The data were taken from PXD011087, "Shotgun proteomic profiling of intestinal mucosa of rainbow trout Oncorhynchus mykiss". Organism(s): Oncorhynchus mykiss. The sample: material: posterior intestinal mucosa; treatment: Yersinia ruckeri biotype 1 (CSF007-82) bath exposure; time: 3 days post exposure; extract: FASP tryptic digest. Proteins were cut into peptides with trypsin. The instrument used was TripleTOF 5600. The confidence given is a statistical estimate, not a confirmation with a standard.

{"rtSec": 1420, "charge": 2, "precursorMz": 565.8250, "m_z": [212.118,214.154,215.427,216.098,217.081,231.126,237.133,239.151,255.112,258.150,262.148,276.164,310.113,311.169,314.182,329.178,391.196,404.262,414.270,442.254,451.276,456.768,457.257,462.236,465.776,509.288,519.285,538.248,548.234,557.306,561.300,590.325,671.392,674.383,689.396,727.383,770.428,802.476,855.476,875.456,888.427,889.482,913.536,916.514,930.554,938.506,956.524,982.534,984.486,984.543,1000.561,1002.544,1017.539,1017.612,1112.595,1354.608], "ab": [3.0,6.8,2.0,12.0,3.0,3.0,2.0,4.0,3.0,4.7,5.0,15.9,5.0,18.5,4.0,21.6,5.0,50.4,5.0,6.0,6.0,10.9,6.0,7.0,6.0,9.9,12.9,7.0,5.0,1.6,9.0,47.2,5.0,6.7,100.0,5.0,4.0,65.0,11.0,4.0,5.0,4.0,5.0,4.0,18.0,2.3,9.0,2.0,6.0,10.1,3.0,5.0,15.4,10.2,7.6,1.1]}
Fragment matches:
m/z 216.098: internal SQ
m/z 217.081: internal DT
m/z 311.169: b3-H2O
m/z 329.178: b3
m/z 404.262: y3
m/z 456.768: y8-H2O(2+)
m/z 457.257: y8-NH3(2+)
m/z 465.776: y8(2+)
m/z 509.288: y9(2+)
m/z 519.285: y4
m/z 557.306: p-NH3(2+)
m/z 590.325: y5
m/z 671.392: y6-H2O
m/z 689.396: y6
m/z 802.476: y7
m/z 930.554: y8
m/z 984.543: b9
m/z 1000.561: y9-NH3
Assignment: ISQIVADTRK [0.90]
Chemical formula: C48H87N15O16
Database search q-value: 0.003